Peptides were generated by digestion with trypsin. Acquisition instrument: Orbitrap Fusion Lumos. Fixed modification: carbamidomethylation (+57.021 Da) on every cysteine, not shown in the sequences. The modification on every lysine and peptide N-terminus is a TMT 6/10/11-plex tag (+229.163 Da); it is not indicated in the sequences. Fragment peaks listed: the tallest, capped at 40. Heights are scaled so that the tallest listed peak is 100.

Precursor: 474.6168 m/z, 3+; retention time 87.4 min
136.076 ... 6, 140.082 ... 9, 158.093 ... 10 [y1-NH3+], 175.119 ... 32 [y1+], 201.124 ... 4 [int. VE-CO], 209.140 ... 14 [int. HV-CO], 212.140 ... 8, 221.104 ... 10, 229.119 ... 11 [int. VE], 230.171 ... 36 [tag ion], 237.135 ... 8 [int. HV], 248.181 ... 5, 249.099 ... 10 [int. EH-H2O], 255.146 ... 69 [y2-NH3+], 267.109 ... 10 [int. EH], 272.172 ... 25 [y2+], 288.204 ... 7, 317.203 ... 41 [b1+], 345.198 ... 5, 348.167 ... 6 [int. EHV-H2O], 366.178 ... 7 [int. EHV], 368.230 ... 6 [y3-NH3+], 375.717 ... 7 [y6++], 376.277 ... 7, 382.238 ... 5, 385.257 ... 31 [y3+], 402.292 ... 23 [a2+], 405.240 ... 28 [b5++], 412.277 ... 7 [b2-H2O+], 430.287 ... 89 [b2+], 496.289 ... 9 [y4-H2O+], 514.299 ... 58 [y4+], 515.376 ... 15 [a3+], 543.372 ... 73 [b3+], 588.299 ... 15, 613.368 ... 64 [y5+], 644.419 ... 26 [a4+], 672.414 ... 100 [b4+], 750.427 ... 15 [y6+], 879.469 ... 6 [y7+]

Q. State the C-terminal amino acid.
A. R, arginine.

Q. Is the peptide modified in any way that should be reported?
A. No, none.

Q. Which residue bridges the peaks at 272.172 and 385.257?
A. They sit 113.085 apart, and that matches leucine or isoleucine (L/I) (residue mass 113.084).

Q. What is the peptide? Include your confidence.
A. SLLEHVELPR (99%)

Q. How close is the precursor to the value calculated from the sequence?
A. Computed m/z 474.6153, giving +3.1 ppm error.